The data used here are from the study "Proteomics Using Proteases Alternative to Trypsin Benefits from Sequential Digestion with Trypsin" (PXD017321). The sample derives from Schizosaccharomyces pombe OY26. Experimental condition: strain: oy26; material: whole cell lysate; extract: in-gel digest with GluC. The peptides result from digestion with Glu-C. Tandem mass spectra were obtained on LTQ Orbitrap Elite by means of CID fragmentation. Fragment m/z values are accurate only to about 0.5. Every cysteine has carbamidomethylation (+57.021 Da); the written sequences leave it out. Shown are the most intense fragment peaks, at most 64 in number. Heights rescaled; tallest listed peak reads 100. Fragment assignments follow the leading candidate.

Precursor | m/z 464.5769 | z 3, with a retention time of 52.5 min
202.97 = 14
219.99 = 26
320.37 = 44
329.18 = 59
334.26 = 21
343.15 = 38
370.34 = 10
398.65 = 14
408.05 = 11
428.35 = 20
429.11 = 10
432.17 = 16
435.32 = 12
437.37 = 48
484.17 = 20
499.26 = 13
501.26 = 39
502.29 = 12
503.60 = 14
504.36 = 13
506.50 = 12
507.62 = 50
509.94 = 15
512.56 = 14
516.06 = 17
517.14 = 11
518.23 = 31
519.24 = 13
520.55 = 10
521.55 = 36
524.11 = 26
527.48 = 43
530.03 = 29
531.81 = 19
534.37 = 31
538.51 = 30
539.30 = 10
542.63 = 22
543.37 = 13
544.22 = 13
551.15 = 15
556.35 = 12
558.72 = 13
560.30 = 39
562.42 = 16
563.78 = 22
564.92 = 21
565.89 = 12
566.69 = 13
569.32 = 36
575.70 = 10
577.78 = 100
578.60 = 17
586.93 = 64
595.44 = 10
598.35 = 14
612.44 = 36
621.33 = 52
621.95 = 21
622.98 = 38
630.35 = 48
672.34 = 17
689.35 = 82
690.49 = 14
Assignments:
689.35 → y6
586.93 → b10 2+
630.35 → b11 2+
437.37 → y8 2+
560.30 → y5
219.99 → y2
432.17 → y4
690.49 → y6 iso1
Rank 1: EKFNPSEKVISN
Chance of being right: 0.99
Formula: C61H98N16O21; Explained intensity: 21%; Bond coverage: 6 of 11; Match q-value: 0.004; Peptide ends: one end was not made by the enzyme